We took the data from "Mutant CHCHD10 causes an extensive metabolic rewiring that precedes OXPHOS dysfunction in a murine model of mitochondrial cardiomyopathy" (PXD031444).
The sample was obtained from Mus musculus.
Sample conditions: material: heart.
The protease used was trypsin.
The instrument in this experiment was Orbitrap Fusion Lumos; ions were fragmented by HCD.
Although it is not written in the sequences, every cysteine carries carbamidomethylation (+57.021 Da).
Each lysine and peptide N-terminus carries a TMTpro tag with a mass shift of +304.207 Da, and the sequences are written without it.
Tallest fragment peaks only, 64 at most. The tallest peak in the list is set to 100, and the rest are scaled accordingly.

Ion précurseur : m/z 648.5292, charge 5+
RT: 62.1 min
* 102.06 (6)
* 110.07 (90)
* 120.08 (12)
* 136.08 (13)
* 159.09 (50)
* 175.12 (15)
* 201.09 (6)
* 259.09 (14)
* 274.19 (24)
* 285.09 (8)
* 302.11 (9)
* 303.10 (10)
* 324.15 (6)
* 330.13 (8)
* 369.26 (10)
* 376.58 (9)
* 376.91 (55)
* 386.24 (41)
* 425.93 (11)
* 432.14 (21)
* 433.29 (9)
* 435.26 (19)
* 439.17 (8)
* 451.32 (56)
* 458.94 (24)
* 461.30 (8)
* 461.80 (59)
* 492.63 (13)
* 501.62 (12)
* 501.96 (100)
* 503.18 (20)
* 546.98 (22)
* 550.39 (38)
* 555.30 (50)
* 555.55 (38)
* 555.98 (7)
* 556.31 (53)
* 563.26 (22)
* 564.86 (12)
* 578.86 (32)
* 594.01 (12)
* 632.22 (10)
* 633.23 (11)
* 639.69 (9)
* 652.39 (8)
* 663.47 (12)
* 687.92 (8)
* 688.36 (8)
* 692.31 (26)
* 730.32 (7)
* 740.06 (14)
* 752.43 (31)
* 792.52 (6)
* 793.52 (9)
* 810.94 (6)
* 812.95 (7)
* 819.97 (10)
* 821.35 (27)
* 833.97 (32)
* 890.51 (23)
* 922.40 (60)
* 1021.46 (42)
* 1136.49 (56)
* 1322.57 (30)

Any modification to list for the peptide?
No reportable modification.

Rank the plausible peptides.
KQGPHFAEYLHWDVTEECEVR
ID confidence: almost certain, 99%
Also possible: -

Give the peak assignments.
501.96: b8^3+, 110.07: Imm-H, 922.40: y7, 461.80: b3^2+, 1136.49: y9, 556.31: b9^3+, 159.09: Imm-W, 1021.46: y8, 386.24: b5^3+, 833.97: b9^2+, 578.86: b5^2+, 752.43: b8^2+, 1322.57: y10, 821.35: y6, 692.31: y5, 274.19: y2, 458.94: b7^3+, 890.51: b10^2+, 563.26: y4, 435.26: b6^3+, 175.12: y1, 259.09: int EE, 740.06: b13^3+, 136.08: Imm-Y, 594.01: b10^3+, 120.08: Imm-F, 369.26: b1^2+, 639.69: b11^3+, 302.11: int WD, 433.29: b2^2+, 652.39: b6^2+, 439.17: int HWD, 687.92: b7^2+, 730.32: y11^2+, 102.06: Imm-E, 201.09: int AE, 324.15: int HW

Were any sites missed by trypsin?
missed=1; after K1.

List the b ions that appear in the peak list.
b1, b2, b3, b5, b6, b7, b8, b9, b10, b11 and b13.

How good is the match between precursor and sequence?
Taking 648.5305 as the calculated m/z, the error equals -2.0 ppm.